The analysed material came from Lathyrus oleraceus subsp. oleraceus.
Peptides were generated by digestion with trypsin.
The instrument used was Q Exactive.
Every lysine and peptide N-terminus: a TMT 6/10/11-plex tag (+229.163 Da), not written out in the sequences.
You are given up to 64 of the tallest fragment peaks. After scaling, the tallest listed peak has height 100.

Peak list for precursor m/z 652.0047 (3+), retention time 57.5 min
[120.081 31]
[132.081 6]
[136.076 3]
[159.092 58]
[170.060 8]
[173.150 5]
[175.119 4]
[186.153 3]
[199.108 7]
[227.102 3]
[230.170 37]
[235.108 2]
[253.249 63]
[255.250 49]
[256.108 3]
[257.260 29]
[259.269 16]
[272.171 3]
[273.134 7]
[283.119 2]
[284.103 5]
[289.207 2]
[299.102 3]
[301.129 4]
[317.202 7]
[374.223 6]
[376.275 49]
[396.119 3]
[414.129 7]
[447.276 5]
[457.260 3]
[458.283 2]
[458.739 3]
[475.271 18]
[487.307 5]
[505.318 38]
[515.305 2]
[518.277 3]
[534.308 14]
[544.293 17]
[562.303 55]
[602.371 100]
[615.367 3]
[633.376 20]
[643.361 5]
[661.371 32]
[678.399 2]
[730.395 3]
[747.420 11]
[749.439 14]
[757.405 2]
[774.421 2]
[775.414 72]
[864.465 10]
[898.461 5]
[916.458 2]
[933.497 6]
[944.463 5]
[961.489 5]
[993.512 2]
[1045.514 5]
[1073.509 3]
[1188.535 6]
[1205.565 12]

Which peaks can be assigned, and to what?
376.275 = y1, 505.318 = y2, 602.371 = y3, 749.439 = y4, 864.465 = y5, 993.512 = y6, 317.202 = b1, 374.223 = b2, 475.271 = b3, 562.303 = b4, 661.371 = b5, 775.414 = b6, 961.489 = b7, 1205.565 = b9, 487.307 = y2-H2O, 457.260 = b3-H2O, 544.293 = b4-H2O, 643.361 = b5-H2O, 757.405 = b6-H2O, 944.463 = b7-NH3, 1073.509 = b8-NH3, 1188.535 = b9-NH3, 289.207 = a1, 447.276 = a3, 534.308 = a4, 633.376 = a5, 747.420 = a6, 933.497 = a7, 199.108 = internal PE-CO, 227.102 = internal PE, 273.134 = internal NW-CO, 301.129 = internal NW, 120.081 = immonium F, 159.092 = immonium W, 230.170 = tag ion

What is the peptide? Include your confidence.
1) SGTSVNWEDFPEK: almost certain

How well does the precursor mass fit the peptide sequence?
We calculate m/z 652.0035, so the error is +1.9 ppm.

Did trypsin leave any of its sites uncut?
No.

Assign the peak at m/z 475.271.
At m/z 475.271 the ion is b3, which denotes the first 3 residues (SGT), charge 1+.